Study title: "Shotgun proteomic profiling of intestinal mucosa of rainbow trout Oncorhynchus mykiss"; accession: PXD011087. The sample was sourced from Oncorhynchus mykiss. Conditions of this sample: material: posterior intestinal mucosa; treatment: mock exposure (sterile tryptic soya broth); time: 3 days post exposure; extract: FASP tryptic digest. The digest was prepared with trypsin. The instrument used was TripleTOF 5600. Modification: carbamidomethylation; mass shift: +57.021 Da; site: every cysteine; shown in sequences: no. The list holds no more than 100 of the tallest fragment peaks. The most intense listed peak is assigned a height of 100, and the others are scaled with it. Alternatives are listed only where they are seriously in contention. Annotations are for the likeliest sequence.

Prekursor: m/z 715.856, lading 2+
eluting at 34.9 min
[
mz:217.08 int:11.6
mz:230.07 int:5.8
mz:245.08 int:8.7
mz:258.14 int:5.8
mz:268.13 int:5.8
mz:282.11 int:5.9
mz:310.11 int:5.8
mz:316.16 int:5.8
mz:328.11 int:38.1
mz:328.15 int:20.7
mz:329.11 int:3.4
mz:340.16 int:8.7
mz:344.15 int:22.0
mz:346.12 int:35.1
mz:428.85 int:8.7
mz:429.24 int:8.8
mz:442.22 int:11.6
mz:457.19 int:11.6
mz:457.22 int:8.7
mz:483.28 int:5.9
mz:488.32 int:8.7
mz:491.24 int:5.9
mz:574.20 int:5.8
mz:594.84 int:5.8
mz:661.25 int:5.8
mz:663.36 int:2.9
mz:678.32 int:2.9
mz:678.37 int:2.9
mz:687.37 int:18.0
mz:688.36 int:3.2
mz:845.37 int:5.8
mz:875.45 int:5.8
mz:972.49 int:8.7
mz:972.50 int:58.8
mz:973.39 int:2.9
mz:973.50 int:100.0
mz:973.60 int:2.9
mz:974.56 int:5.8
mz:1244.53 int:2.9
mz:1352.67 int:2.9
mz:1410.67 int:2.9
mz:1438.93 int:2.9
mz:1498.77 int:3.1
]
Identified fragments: 972.50 y9, 328.11 b3-H2O, 346.12 b3, 687.37 y6, 217.08 a2, 245.08 b2, 491.24 y4, 875.45 y8
Sequences that fit:
* DETIPSTPVSEQK - 99%
Mods: none
Chemical formula: C60H99N15O25
Matched intensity: 36%
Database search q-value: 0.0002
Precursor neutral mass: 1429.697 Da